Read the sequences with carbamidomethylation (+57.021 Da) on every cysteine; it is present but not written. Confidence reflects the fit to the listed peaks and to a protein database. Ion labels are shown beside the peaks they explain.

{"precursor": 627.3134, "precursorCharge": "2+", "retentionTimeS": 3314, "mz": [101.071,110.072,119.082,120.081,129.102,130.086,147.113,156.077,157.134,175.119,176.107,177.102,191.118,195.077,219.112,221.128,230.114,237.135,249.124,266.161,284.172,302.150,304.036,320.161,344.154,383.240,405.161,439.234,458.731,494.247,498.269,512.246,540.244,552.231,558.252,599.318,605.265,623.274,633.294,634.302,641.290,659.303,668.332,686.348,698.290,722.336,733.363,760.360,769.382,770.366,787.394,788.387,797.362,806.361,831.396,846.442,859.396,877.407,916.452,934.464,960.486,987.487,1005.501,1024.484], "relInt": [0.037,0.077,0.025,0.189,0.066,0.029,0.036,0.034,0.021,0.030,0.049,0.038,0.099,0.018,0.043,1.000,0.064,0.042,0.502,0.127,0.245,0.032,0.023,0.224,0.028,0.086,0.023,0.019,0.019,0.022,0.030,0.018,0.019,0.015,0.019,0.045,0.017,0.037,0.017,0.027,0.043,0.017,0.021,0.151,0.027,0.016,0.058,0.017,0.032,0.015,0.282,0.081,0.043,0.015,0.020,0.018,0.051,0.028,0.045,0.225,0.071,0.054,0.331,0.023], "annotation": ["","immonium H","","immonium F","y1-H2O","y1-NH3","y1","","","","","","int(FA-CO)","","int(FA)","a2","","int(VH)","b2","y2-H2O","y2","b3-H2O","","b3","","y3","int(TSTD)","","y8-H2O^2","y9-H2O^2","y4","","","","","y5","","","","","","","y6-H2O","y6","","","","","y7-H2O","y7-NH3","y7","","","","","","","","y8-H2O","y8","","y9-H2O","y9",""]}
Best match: TFAFTSTDVHK (prob. 99%)
Modifications: none; Elemental formula: C57H84N14O18; Calculated mass: 1252.6088 Da; Mass error: +2.7 ppm; Bonds covered: 9 of 10; From protein: TrkA C-terminal domain protein (HCBAA847_1986, A0AAI8MP63); Observed mass: 1252.612 Da
Apparently also in the isolation window: TQNIVFNM(+15.99)DR/2 at m/z 627.30, with y1 at 175.119, b2 at 230.114, b3 at 344.154, y5 at 698.290, y6 at 797.362, y8 at 1024.484

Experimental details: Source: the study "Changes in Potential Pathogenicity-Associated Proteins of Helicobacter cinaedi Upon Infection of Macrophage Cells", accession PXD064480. Sample: Helicobacter cinaedi CCUG 18818 = ATCC BAA-847. Sample conditions: strain: ATCC BAA-847. Enzymatic digestion was performed using trypsin. Measured on Q Exactive HF.